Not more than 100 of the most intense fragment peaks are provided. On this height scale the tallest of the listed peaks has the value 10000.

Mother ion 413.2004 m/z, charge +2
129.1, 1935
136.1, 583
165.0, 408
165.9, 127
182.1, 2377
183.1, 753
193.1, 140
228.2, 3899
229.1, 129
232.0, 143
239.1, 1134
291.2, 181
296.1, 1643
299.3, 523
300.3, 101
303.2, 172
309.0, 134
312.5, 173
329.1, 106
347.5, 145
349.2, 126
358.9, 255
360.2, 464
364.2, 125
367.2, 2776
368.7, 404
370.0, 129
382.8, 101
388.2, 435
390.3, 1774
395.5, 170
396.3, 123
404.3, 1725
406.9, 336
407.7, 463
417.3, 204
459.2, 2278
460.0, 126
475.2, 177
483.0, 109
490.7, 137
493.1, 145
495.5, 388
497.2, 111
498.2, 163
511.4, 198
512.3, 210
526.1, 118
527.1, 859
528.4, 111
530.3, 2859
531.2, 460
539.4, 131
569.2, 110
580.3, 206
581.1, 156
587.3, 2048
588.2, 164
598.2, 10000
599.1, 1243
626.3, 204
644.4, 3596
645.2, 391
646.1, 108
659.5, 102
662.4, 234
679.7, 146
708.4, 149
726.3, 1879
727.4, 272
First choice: VKAC[Carbamidomethyl]AGGY
Est. probability: 99%
Modified residues: carbamidomethylation on C4 | Chemical formula: C35H56N10O11S | Calculated mass: 824.3851 Da | Error: +1.4 ppm | Bond coverage: 7 of 7 | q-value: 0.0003 | Protein match: Uromodulin (UMOD, P07911) | Protein positions: 264-271 | Precursor neutral mass: 824.386 Da
Labelled peaks:
136.1,imm Y
182.1,y1
228.2,b2
239.1,y2
296.1,y3
299.3,b3
367.2,y4
404.3,p-H2O++
459.2,b4
512.3,b5-H2O
527.1,y5
530.3,b5
531.2,b5 isotope
580.3,y6-H2O
587.3,b6
588.2,b6 isotope
598.2,y6
599.1,y6 isotope
626.3,b7-H2O
644.4,b7
645.2,b7 isotope
726.3,y7
727.4,y7 isotope

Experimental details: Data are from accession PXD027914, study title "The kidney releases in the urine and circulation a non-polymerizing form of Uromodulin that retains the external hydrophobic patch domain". Sample: Homo sapiens. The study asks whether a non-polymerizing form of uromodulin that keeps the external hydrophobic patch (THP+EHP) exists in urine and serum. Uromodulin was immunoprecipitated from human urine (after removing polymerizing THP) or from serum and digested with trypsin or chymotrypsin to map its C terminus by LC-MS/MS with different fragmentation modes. Experimental condition: method: Orbitrap Fusion Lumos, chymotrypsin digest, CID. Protease used: chymotrypsin. Note that fragmentation was by CID. Fragment tolerance: 0.5 m/z.